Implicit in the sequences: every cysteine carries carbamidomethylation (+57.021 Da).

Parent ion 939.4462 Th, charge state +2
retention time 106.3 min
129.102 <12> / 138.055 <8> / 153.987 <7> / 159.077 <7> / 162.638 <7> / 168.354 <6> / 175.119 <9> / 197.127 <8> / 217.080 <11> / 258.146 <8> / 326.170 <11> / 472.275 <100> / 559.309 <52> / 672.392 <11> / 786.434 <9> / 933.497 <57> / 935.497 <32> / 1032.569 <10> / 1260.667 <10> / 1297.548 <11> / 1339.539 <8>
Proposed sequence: TDTGENNNVFNLSPVEK (very strong, 99%)
Mods: none; Bonds covered: 8 of 16; Protein match: Membrane-associated phosphatidylinositol transfer protein 2 (Pitpnm2, Q6ZPQ6); Protein positions: 117-133; Taxon: Mus musculus; Measured neutral mass: 1876.878 Da
Ions assigned:
y4 472.275
y8 933.497
y5 559.309
y1-H2O 129.102
internal PVE 326.170
b2 217.080
y6 672.392
y9 1032.569
y11 1260.667
y7 786.434
y2-H2O 258.146
internal PV 197.127
internal TG 159.077

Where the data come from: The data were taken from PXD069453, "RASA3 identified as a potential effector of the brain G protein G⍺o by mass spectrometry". Material from Mus musculus was analysed. Proteins were digested with trypsin. Fragmentation: HCD; instrument: Q Exactive Plus.